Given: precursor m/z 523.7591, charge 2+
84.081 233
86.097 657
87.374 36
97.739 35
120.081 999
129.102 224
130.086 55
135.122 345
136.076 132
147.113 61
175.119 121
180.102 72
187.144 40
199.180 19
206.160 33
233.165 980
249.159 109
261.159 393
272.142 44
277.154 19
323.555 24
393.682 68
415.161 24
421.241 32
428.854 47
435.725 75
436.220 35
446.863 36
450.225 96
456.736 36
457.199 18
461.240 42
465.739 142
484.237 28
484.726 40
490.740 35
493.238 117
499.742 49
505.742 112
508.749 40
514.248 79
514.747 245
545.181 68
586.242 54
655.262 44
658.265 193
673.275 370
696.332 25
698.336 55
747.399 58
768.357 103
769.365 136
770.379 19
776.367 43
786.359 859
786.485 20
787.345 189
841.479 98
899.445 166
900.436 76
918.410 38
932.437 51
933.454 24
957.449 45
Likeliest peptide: FLLSESGSGK with a sodium ion in place of a proton (+21.982 Da) (unlocalised) (0.90)
Source protein: Hexokinase-1 (Hk1, P17710); Species: Mus musculus; Neutral mass: 1045.504 Da
Explained peaks:
84.081 233 immonium K-NH3
86.097 657 immonium L/I
87.374 36 unassigned
97.739 35 unassigned
120.081 999 immonium F
129.102 224 y1-H2O
130.086 55 y1-NH3
135.122 345 unassigned
136.076 132 unassigned
147.113 61 y1
175.119 121 unassigned
180.102 72 unassigned
187.144 40 unassigned
199.180 19 unassigned
206.160 33 unassigned
233.165 980 a2
249.159 109 unassigned
261.159 393 b2
272.142 44 unassigned
277.154 19 unassigned
323.555 24 unassigned
393.682 68 y8^2
415.161 24 unassigned
421.241 32 unassigned
428.854 47 unassigned
435.725 75 unassigned
436.220 35 unassigned
446.863 36 unassigned
450.225 96 y9^2
456.736 36 unassigned
457.199 18 unassigned
461.240 42 unassigned
465.739 142 unassigned
484.237 28 unassigned
484.726 40 unassigned
490.740 35 unassigned
493.238 117 unassigned
499.742 49 unassigned
505.742 112 unassigned
508.749 40 unassigned
514.248 79 unassigned
514.747 245 unassigned
545.181 68 unassigned
586.242 54 y6
655.262 44 y7-H2O
658.265 193 unassigned
673.275 370 y7
696.332 25 unassigned
698.336 55 unassigned
747.399 58 unassigned
768.357 103 unassigned
769.365 136 unassigned
770.379 19 unassigned
776.367 43 unassigned
786.359 859 y8
786.485 20 unassigned
787.345 189 unassigned
841.479 98 unassigned
899.445 166 y9
900.436 76 unassigned
918.410 38 unassigned
932.437 51 unassigned
933.454 24 unassigned
957.449 45 unassigned

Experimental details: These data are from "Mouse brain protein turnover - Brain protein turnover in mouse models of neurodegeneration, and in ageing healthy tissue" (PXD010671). This one is from Mus musculus. Experimental condition: medium: heavy lysine (13C6-lysine) diet. Digestion protease: trypsin. MS2 spectra: HCD, acquired on Q Exactive.